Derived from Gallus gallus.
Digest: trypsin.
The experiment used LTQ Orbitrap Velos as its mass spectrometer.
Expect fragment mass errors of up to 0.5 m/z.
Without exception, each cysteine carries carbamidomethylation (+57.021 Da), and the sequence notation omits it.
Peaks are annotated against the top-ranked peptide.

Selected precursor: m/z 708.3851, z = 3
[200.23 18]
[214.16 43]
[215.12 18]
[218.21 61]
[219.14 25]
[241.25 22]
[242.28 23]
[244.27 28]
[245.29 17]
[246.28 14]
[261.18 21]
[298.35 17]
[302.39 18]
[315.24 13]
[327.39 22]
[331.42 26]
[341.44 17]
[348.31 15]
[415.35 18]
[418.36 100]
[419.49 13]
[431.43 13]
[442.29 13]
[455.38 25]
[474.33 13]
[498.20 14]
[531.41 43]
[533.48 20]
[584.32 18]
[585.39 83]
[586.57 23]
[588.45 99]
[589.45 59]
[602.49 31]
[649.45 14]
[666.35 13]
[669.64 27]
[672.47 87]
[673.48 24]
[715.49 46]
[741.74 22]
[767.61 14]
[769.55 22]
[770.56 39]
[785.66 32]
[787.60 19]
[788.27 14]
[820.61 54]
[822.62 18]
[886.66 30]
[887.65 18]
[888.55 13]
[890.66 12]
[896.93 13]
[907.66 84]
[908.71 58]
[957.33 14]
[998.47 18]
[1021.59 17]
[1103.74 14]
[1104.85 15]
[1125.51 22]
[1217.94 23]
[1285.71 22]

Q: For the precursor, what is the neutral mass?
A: Taking the proton mass 1.00728 off the m/z and then multiplying by 3 gives 2122.133 Da.

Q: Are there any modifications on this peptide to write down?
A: No modification to report.

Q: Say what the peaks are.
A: 200.23 y2-18 | 214.16 b2 | 218.21 y2 | 327.39 b3 | 331.42 y3 | 418.36 y4 | 419.49 y4 iso1 | 455.38 b4 | 531.41 y5 | 584.32 b5-18 | 585.39 b5-17 | 586.57 b5-17 iso1 | 588.45 y6 | 602.49 b5 | 669.64 y13^2+ | 672.47 y7-17 | 673.48 y7-17 iso1 | 715.49 b6 | 769.55 b7-17 | 820.61 y8 | 896.93 b17^2+ | 907.66 y9 | 908.71 y9 iso1 | 1103.74 b10 | 1285.71 b12-18

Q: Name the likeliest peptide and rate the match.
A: NVLQFLATTDLSMTGISLAK (almost certain, 99%)

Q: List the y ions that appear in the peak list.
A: y2, y3, y4, y5, y6, y8, y9 and y13.

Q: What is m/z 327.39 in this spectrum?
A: Identity of m/z 327.39: b3 - the first 3 residues (NVL), charge 1+.

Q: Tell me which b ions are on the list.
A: b2, b3, b4, b5, b6, b10 and b17.